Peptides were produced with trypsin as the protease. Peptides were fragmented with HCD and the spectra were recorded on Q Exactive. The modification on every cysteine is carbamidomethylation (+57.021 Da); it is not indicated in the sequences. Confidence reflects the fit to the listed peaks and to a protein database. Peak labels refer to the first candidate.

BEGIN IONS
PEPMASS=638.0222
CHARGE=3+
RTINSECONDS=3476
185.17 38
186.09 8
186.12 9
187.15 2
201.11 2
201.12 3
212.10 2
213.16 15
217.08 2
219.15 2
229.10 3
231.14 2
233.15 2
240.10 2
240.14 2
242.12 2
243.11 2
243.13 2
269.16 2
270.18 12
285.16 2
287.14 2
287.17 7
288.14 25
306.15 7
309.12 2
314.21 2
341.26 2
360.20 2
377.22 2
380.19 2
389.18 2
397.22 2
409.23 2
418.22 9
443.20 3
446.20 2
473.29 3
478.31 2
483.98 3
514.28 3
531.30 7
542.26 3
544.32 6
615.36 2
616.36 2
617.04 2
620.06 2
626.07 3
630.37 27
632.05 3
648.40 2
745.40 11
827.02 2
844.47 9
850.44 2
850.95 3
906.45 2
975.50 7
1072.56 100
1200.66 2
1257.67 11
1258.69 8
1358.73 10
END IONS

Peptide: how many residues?
Residue count: 18.

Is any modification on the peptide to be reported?
Negative.

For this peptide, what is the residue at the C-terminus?
It is arginine (R).

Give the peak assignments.
418.22 (y3), 531.30 (y4), 630.37 (y5), 745.40 (y6), 844.47 (y7), 975.50 (y8), 1072.56 (y9), 1200.66 (y10), 1257.67 (y11), 1358.73 (y12), 213.16 (b2), 270.18 (b3), 514.28 (y4-NH3), 185.17 (a2), 186.09 (int. GQ), 186.12 (int. GK), 201.11 (int. PM-CO), 229.10 (int. PM), 269.16 (int. TGK-H2O), 285.16 (int. VGQ), 287.14 (int. GQT), 287.17 (int. TGK), 443.20 (int. PMVD), 542.26 (int. PMVDV)

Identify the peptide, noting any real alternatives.
IVGVGQTGKPMVDVIGWR 0.99